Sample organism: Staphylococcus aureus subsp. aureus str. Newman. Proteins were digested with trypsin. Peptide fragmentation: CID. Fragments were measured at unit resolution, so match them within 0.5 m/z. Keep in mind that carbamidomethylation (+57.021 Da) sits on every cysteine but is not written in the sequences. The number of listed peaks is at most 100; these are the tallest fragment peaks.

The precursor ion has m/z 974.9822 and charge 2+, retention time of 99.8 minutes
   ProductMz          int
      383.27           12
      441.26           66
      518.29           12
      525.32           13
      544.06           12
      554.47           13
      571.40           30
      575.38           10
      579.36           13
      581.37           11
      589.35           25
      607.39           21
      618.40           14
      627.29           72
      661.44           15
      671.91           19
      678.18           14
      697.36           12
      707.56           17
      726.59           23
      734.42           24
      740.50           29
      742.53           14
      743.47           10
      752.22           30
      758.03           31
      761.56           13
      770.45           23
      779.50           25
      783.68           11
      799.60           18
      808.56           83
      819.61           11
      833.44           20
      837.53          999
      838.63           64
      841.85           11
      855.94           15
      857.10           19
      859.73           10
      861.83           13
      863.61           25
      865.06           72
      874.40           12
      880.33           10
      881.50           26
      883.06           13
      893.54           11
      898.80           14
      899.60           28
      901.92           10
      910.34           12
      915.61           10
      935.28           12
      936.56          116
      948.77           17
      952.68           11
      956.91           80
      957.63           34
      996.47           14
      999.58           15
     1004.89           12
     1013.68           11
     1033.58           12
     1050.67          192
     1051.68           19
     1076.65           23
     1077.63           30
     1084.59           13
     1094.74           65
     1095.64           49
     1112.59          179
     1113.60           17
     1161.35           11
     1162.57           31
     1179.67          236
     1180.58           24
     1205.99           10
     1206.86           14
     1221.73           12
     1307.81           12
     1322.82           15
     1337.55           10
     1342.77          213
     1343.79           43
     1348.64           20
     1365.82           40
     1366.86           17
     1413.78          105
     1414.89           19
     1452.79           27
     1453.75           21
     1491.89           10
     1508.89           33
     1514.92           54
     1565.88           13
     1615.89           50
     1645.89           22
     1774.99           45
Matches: {"GYITTAYENVPLWHER": "confident"}
Modifications: none | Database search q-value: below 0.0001 | Species: Staphylococcus aureus | Precursor neutral mass: 1947.950 Da | Stretches of unproven order: G1-Y2
Peak assignments: {"441.26": "y3 +HER", "627.29": "y4 +W", "740.50": "y5 +L", "837.53": "y6 +P", "936.56": "y7 +V", "1050.67": "y8 +N", "1179.67": "y9 +E", "1342.77": "y10 +Y", "1413.78": "y11 +A", "1514.92": "y12 +T", "758.03": "y12^2", "1615.89": "y13 +T", "808.56": "y13^2", "865.06": "y14^2 +I", "607.39": "b6", "770.45": "b7 +Y", "899.60": "b8 +E", "1112.59": "b10 +NV", "1508.89": "b13 +PLW", "1645.89": "b14 +H", "1774.99": "b15 +E", "1162.57": "y9-NH3", "589.35": "b6-H2O", "881.50": "b8-H2O", "1094.74": "b10-H2O", "838.63": "y6 13C", "1051.68": "y8 13C", "1113.60": "b10 13C", "1180.58": "y9 13C", "1343.79": "y10 13C", "1414.89": "y11 13C"}